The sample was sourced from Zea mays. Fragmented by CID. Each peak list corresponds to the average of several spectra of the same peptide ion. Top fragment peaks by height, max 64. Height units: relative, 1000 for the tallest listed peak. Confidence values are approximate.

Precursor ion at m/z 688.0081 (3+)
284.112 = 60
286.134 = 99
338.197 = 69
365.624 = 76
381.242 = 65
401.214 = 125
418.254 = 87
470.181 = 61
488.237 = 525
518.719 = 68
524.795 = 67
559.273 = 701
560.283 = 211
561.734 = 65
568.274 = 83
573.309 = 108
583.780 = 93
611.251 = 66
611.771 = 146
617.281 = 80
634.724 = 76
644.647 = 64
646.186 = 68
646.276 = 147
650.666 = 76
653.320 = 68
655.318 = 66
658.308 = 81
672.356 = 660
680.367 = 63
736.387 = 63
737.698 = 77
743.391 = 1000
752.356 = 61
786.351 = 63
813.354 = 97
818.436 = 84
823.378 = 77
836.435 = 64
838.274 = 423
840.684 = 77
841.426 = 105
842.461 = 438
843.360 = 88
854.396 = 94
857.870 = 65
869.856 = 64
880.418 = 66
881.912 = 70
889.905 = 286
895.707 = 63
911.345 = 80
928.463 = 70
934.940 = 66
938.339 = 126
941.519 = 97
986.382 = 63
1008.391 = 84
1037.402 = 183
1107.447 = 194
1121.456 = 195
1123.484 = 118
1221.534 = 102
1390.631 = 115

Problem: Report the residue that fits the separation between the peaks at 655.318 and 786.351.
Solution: The peaks are 131.033 apart, matching methionine (M) with residue mass 131.040.

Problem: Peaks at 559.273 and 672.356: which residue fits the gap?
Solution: Taking the difference yields 113.083, in agreement with leucine or isoleucine (L/I), residue mass 113.084.

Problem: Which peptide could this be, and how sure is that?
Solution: ALVPGC[Carbamidomethyl]GMGYDVVALASPER
Chance of being right: 99%

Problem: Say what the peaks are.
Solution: {"401.214": "y3", "488.237": "y4", "559.273": "y5", "672.356": "y6", "743.391": "y7", "842.461": "y8", "941.519": "y9", "889.905": "y17 2+", "381.242": "b4", "655.318": "b7", "786.351": "b8", "843.360": "b9", "1121.456": "b11", "1390.631": "b14", "560.283": "y5 13C"}

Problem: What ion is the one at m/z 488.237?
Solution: The peak at m/z 488.237 belongs to y4, i.e. the last 4 residues (SPER), charge 1+.

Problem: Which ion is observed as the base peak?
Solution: You are looking at y7 at m/z 743.391, which corresponds to the last 7 residues (ALASPER), charge 1+.

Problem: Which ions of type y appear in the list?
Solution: y3, y4, y5, y6, y7, y8, y9 and y17.

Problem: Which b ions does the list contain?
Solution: b4, b7, b8, b9, b11 and b14.